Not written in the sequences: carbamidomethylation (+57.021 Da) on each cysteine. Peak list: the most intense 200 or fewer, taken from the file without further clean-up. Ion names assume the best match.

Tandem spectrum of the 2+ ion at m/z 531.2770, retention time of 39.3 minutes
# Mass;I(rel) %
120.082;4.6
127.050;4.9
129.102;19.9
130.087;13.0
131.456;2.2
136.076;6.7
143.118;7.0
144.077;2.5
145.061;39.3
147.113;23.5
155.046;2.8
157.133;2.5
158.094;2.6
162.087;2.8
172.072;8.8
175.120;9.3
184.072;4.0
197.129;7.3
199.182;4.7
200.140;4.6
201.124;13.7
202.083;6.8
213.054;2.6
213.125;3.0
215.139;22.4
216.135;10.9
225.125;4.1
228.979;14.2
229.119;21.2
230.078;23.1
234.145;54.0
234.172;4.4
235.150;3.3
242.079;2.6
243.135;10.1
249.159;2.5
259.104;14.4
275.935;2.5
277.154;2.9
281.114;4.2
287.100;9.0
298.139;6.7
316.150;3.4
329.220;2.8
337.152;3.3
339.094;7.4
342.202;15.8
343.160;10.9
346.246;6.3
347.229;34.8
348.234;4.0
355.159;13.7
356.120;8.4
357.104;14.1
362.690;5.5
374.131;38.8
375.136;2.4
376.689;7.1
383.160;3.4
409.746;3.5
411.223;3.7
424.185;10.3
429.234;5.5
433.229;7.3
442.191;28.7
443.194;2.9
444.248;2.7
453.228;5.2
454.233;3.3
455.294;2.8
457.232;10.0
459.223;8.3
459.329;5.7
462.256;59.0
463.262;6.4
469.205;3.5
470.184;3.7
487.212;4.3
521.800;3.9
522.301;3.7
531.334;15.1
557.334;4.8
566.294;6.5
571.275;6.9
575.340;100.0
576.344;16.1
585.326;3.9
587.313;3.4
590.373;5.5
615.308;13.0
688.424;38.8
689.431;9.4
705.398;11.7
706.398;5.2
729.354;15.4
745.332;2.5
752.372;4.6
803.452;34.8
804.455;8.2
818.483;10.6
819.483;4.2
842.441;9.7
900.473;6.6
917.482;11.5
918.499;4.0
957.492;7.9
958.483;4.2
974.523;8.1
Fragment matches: y1 +K 147.113; y2 +S 234.145; y3 +L 347.229; y4 +D 462.256; y5 +I 575.340; y6 +I 688.424; y7 +D 803.452; y9 +GN 974.523; b2 +SG 145.061; b3 +N 259.104; b4 +D 374.131; b5 +I 487.212; y1-H2O 129.102; y1-NH3 130.087; y2-H2O 216.135; y3-H2O 329.220; y4-H2O 444.248; y5-H2O 557.334; y8-NH3 900.473; y9-NH3 957.492; b2-H2O 127.050; b3-NH3 242.079; b4-H2O 356.120; b4-NH3 357.104; b5-H2O 469.205; b5-NH3 470.184; a5 459.223; int(GN-CO) 144.077; int(GN) 172.072; int(LS) 201.124; int(ND-CO) 202.083; int(DI) 229.119; int(ND) 230.078; int(GND) 287.100; int(DLS-H2O) 298.139; int(DLS) 316.150; int(DII) 342.202; int(NDI) 343.160; int(IDLS) 429.234; int(DIID) 457.232; y2 iso1 235.150; y3 iso1 348.234; b4 iso1 375.136; y4 iso1 463.262; y5 iso1 576.344; y6 iso1 689.431; y7 iso1 804.455
Assignment: SGNDIIDLSK
Reliability: 0.99
Alternatives: n/a
Chemical formula: C44H76N12O18; Error: -0.6 ppm; Matched intensity: 65%; Backbone bonds with an ion: 9 of 9; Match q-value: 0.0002; Observed mass: 1060.539 Da; Residues whose order the peaks leave open: none

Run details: Conditions of this sample: organism: Metallosphaera javensis; material: whole cells; treatment: none (host monoculture). The digestion used trypsin. Mass spectrometer: Orbitrap Exploris 480. Fragmentation method: HCD.